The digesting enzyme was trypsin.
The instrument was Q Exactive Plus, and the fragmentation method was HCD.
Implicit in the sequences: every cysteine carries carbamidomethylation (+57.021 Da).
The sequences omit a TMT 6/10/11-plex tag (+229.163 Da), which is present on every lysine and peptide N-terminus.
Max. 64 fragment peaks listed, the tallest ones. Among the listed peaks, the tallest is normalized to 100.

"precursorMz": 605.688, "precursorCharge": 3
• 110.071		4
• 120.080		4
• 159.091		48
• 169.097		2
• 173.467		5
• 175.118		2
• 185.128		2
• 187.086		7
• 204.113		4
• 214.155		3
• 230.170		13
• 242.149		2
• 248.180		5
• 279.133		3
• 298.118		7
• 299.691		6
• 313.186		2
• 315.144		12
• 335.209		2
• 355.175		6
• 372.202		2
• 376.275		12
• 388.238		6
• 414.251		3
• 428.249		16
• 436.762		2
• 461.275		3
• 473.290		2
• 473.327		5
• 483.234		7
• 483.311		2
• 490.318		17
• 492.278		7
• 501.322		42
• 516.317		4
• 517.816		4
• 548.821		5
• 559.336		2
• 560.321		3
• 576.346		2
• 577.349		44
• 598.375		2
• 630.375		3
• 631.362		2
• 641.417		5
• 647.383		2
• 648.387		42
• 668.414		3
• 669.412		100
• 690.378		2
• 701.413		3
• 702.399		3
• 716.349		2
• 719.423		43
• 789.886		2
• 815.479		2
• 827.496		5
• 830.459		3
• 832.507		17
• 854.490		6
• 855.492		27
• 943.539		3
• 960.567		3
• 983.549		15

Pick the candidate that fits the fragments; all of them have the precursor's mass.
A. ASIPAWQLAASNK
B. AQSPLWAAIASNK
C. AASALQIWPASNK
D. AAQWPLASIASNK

Choice A, ASIPAWQLAASNK.

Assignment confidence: almost certain
Peak assignments: 669.41 b5 | 159.09 immonium W | 577.35 y3 | 719.42 y5 | 648.39 y4 | 501.32 b3 | 855.49 b6 | 832.51 y6 | 490.32 y2 | 983.55 b7 | 230.17 cleaved tag | 376.28 y1 | 315.14 int(WQ) | 483.23 int(PAWQ) | 388.24 b2 | 355.18 int(PAW) | 827.50 a6 | 641.42 a5 | 473.33 a3 | 630.38 y4-H2O | 560.32 y3-NH3 | 701.41 y5-H2O | 943.54 y7-NH3 | 702.40 y5-NH3 | 960.57 y7 | 214.16 int(QL-CO) | 169.10 int(PA) | 483.31 b3-H2O | 598.38 b4 | 185.13 int(LA) | 242.15 int(QL) | 631.36 y4-NH3 | 473.29 y2-NH3 | 815.48 y6-NH3 | 559.34 y3-H2O | 313.19 int(QLA)